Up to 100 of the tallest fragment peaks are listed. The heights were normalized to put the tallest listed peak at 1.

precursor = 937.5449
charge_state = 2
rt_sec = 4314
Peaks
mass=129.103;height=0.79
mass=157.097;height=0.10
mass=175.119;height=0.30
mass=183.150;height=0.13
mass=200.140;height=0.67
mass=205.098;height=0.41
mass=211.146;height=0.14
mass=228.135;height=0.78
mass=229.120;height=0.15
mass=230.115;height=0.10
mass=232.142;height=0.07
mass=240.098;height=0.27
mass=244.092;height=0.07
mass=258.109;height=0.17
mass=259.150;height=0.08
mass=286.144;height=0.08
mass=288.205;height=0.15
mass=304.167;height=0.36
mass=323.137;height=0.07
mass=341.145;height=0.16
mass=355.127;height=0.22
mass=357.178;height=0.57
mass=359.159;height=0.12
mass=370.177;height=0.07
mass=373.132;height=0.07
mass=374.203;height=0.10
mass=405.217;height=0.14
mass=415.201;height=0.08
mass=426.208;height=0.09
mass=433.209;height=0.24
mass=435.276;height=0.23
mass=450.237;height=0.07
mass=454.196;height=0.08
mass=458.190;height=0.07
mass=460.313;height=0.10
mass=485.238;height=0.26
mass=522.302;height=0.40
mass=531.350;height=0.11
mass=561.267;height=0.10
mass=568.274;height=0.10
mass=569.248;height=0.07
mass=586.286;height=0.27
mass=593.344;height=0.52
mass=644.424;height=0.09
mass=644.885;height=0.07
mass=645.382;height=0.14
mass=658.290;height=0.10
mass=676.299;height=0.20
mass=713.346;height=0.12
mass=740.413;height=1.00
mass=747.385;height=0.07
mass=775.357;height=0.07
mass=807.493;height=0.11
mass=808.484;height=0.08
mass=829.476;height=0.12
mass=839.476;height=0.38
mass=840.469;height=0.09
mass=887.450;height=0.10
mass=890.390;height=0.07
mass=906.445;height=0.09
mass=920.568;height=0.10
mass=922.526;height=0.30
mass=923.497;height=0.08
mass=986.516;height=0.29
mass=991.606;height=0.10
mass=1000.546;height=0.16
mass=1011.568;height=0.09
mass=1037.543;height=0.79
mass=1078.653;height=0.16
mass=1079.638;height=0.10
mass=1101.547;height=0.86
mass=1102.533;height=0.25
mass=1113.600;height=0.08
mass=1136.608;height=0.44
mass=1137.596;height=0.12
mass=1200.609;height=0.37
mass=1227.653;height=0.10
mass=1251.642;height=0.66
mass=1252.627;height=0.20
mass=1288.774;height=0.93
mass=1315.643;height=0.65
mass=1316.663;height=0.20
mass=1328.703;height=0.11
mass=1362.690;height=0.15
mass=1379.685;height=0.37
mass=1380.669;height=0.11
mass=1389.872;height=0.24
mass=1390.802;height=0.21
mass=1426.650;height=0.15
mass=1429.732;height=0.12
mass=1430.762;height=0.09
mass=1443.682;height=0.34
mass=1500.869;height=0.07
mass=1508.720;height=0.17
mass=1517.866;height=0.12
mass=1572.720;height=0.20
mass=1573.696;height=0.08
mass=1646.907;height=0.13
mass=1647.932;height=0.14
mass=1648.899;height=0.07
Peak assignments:
y_12 1288.774
a_1 129.103
b_2 228.135
a_2 200.140
b_3 357.178
b_5 586.286
b_4 485.238
y_10 1078.653
y_15 1646.907
y_14 1517.866
y_7 807.493
y_5 531.350
b_1 157.097
b_5-H2O 568.274
y_9 991.606
y_4 460.313
y_8 920.568
y_6 644.424
b_5-NH3 569.248
y_14-NH3 1500.869
y_12²⁺ 644.885
Matches: {"(cam)-VAEQTPLSALYLASLIK": 0.90}
Modifications: carbamidomethylation on the N-terminus | Formula: C86H144N20O26 | Monoisotopic mass: 1873.0561 Da | Backbone bonds with an ion: 12 of 16 | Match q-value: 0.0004 | Organism: Homo sapiens | Order not fixed by the main ion series: P6-L7, S14-K17

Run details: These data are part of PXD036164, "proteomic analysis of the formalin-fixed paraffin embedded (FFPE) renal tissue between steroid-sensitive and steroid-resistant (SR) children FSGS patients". Species sampled: Homo sapiens. Sample conditions: material: kidney biopsy, formalin-fixed paraffin-embedded; clinical group: focal segmental glomerulosclerosis (children). Digestion enzyme: trypsin. Setup: Q Exactive HF, HCD.